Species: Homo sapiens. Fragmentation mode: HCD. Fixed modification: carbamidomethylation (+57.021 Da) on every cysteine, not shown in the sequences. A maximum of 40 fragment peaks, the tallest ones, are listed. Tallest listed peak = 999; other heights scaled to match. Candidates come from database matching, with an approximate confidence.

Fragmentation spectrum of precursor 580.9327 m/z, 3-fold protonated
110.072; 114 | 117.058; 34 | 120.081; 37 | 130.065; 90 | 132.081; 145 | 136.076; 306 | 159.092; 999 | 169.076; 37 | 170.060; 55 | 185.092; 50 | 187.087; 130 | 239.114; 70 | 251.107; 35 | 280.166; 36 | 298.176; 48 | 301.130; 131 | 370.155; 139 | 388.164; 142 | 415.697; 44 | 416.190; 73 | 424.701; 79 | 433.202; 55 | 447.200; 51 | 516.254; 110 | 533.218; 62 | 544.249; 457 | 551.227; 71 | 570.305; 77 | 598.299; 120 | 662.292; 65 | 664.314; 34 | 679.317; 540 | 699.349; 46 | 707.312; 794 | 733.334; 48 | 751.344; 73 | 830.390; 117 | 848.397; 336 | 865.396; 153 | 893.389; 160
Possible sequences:
* RDSGQYWPSIYHTM (confidence 99%)
Calculated mass: 1739.7726 Da
Precursor mass error: +2.1 ppm
Source protein: WD repeat and FYVE domain-containing protein 1 (WDFY1, Q8IWB7)
Order taken from the database: R1-G4, T13-M14
Marked peaks:
110.072; 114 "imm(H)" | 117.058; 34 "unassigned" | 120.081; 37 "unassigned" | 130.065; 90 "unassigned" | 132.081; 145 "unassigned" | 136.076; 306 "imm(Y)" | 159.092; 999 "imm(W)" | 169.076; 37 "unassigned" | 170.060; 55 "unassigned" | 185.092; 50 "internal PS" | 187.087; 130 "unassigned" | 239.114; 70 "internal HT" | 251.107; 35 "y2" | 280.166; 36 "internal PSI-H2O" | 298.176; 48 "internal PSI" | 301.130; 131 "internal YH" | 370.155; 139 "y3-H2O" | 388.164; 142 "y3" | 415.697; 44 "y7-H2O^2" | 416.190; 73 "b4" | 424.701; 79 "y7^2" | 433.202; 55 "unassigned" | 447.200; 51 "b7^2" | 516.254; 110 "a5" | 533.218; 62 "y4-H2O" | 544.249; 457 "b5" | 551.227; 71 "y4" | 570.305; 77 "unassigned" | 598.299; 120 "internal PSIYH" | 662.292; 65 "unassigned" | 664.314; 34 "y5" | 679.317; 540 "a6" | 699.349; 46 "internal PSIYHT" | 707.312; 794 "b6" | 733.334; 48 "y6-H2O" | 751.344; 73 "y6" | 830.390; 117 "y7-H2O" | 848.397; 336 "y7" | 865.396; 153 "a7" | 893.389; 160 "b7"